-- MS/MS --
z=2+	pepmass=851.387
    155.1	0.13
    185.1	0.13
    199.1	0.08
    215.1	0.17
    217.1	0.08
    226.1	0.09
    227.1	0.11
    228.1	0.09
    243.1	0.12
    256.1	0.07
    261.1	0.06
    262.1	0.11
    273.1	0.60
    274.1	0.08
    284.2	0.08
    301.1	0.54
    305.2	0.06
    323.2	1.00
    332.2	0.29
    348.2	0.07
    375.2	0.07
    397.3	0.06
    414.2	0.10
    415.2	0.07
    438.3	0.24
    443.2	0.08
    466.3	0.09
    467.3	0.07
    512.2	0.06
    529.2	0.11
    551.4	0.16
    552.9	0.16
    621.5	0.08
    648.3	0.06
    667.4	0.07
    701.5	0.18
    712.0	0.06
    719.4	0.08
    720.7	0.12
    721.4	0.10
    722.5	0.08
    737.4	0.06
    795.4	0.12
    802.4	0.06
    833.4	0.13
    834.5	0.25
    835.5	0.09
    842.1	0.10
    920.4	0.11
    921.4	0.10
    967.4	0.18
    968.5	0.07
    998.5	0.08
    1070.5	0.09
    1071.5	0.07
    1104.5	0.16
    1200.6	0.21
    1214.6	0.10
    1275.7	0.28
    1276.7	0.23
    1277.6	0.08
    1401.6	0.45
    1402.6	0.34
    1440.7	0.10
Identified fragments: 185.1 y1 +R[+10.0083] | 332.2 y2 +F | 648.3 y5 +SND | 795.4 y6 +F | 967.4 y8 +GD | 1104.5 y9 +H | 552.9 y9²⁺ | 1401.6 y12 +PSI | 701.5 y12²⁺ | 301.1 b2 +HY | 1200.6 y10-NH3 | 284.2 b2-NH3 | 273.1 a2 | 968.5 y8 isotope | 1402.6 y12 isotope
Matches:
  HYPSIHGDFSNDFR[+10.0083] | high, 99%
Molecular formula: C70[13C]6H102N18[15N]4O23; Bond coverage: 7 of 13; Organism: Homo sapiens; Measured neutral mass: 1700.759 Da; Stretches of unproven order: H1-Y2, P3-I5, G7-D8, S10-D12

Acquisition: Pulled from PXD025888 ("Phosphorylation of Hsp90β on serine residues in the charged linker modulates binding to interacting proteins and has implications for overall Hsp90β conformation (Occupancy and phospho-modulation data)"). The sample material stems from Homo sapiens. Acquired on Orbitrap Fusion. MS2 resolution: low (0.5 m/z tolerance).